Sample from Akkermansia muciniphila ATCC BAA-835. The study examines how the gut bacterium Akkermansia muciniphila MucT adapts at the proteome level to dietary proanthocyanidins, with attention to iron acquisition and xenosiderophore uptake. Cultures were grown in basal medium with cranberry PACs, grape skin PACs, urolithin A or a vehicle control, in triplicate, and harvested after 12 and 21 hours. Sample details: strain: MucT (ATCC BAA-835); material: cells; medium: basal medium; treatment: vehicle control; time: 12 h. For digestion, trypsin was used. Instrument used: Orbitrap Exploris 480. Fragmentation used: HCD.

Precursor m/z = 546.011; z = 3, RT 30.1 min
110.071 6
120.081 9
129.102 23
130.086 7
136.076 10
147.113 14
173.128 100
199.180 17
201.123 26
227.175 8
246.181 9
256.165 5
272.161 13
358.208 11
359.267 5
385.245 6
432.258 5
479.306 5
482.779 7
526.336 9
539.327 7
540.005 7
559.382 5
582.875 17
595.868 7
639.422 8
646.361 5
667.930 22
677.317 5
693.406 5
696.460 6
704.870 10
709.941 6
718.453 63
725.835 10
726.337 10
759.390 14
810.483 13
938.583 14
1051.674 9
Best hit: SLTGLLLKNHSILVK
Estimated confidence: firm, 99%
Not ruled out: none
Modified residues: none | Calculated mass: 1635.0083 Da | Intensity explained: 78% | Bonds covered: 11 of 14 | Protein's organism: Akkermansia muciniphila | Stretches of unproven order: S1-L2, N9-H10, S11-I12
Peak identities:
a2	173.13
y13^2	718.45
b2	201.12
y1-18	129.10
y12^2	667.93
y10^2	582.88
int. LL-28	199.18
y1	147.11
y8	938.58
int. LTG	272.16
y7	810.48
y9^2	526.34
y2	246.18
y9	1051.67
int. LL	227.18
y11^2	639.42
y1-17	130.09
p-18^3	540.01
b10^2	539.33
int. LTGL	385.25
imm H	110.07
y13-17^2	709.94
y13^3	479.31
y3	359.27
y5	559.38